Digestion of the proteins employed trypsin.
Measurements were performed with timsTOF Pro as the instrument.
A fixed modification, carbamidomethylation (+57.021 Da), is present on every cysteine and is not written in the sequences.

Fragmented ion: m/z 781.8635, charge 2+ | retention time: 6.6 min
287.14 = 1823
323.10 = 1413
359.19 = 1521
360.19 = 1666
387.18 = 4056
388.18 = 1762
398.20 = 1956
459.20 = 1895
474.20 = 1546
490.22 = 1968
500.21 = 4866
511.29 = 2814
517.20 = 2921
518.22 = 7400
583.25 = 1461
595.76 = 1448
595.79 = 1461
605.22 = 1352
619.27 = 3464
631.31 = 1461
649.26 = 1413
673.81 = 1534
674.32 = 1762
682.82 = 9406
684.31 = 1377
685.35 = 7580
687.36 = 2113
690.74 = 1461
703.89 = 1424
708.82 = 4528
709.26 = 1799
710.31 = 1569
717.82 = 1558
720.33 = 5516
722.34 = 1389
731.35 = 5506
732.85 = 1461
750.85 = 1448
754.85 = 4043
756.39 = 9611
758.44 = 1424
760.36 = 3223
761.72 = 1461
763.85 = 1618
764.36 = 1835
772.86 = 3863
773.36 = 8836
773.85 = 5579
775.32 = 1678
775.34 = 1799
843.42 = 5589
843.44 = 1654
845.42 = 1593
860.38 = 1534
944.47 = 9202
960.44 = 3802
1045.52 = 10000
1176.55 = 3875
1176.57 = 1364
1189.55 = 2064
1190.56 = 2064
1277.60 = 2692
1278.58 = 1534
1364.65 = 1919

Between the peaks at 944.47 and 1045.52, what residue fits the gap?
Gap 101.05: threonine (T), residue mass 101.05.

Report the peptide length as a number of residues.
It contains 15 residues.

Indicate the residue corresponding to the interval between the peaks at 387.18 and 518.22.
The peaks are 131.04 apart, matching methionine (M) with residue mass 131.04.

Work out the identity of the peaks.
y(4) 511.29, y(6) 685.35, y(7) 756.39, y(8) 843.44, y(9) 944.47, y(10) 1045.52, y(11) 1176.57, y(12) 1277.60, y(13) 1364.65, y(13)²⁺ 682.82, y(14)²⁺ 731.35, b(4) 387.18, b(5) 518.22, b(6) 619.27, b(7) 720.33, b(14)²⁺ 708.82, y(13)-H2O²⁺ 673.81, y(13)-NH3²⁺ 674.32, y(14)-H2O²⁺ 722.34, b(5)-H2O 500.21, b(9)-H2O 860.38, a(4) 359.19, prec-H2O²⁺ 772.86, prec-NH3²⁺ 773.36

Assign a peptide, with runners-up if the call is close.
TPSTMTTSASSHLNK
Confidence: very strong, 99%

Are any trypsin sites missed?
None were missed.

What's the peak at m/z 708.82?
m/z 708.82 is identified as b(14)²⁺, representing the first 14 residues (TPSTMTTSASSHLN), charge 2+.

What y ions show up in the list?
y4, y6, y7, y8, y9, y10, y11, y12, y13 and y14.

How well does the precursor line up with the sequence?
Against the calculated m/z of 781.8776, the error is -18.0 ppm.